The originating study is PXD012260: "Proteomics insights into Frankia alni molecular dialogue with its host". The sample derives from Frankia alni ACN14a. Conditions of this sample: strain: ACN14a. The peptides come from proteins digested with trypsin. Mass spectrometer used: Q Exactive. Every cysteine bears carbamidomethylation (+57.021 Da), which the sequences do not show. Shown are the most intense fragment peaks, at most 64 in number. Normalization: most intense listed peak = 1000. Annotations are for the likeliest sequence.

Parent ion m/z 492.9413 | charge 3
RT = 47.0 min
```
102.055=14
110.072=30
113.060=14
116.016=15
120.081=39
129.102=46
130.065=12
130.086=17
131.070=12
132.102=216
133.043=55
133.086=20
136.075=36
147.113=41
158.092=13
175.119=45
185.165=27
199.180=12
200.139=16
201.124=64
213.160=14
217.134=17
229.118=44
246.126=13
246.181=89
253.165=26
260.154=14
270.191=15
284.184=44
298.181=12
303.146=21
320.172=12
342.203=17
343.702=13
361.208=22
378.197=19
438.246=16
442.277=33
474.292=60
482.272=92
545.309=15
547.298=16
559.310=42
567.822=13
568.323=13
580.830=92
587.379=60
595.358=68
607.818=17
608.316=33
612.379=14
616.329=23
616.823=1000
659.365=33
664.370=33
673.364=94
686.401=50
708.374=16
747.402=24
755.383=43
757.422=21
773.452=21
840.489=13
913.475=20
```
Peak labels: {"b10^2": 616.823, "y1": 132.102, "b11^2": 673.364, "internal-DL-CO": 201.124, "internal-DL": 229.118, "b9^2": 559.310, "immonium Y": 136.075, "internal-ATRL": 442.277, "b2-NH3": 303.146, "b10-H2O^2": 607.818, "y3-H2O": 342.203, "b7^2": 438.246, "b4": 547.298, "internal-RL": 270.191, "immonium E": 102.055, "b2": 320.172}
Hits:
- YRQVATRLEDLL - very likely
Mods: none
Formula: C65H109N19O20
Calculated monoisotopic mass: 1475.8096 Da
Matched intensity: 53%
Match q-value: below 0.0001
Source protein: Methylenetetrahydrofolate reductase (FRAAL3686, Q0RJI3)